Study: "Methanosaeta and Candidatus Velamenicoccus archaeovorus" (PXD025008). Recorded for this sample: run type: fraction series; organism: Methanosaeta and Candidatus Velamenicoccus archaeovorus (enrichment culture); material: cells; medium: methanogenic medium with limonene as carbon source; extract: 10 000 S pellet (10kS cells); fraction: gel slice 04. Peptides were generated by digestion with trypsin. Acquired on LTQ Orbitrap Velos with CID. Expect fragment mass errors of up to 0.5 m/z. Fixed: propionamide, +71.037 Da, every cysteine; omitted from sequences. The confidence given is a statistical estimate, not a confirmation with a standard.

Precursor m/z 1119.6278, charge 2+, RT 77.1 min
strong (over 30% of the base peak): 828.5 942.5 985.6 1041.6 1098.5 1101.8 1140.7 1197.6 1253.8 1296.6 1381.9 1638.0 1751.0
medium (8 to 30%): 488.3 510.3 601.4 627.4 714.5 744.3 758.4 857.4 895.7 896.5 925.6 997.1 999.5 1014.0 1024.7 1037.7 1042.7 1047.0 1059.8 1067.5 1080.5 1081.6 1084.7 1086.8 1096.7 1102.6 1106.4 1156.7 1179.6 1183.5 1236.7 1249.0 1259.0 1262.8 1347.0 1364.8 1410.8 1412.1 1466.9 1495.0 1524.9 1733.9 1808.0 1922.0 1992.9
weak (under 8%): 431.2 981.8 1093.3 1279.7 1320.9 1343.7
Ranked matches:
  VMADVDLLQIVVNNLIGNAVK, almost certain
Modified residues: none | Chemical formula: C99H172N26O30S | Precursor mass error: -1.9 ppm | Intensity explained: 73% | Measured neutral mass: 2237.241 Da
Fragment ions:
431.2,y4
488.3,y5
601.4,y6
714.5,y7
828.5,y8
942.5,y9
1041.6,y10
1140.7,y11
1253.8,y12
627.4,y12^2
1381.9,y13
1495.0,y14
744.3,b7
857.4,b8
985.6,b9
1098.5,b10
1197.6,b11
1296.6,b12
1410.8,b13
1524.9,b14
1638.0,b15
1751.0,b16
1808.0,b17
1922.0,b18
1992.9,b19
925.6,y9-17
1236.7,y12-17
1364.8,y13-17
1080.5,b10-18
1179.6,b11-18
1279.7,b12-17
1733.9,b16-17
1042.7,y10 13C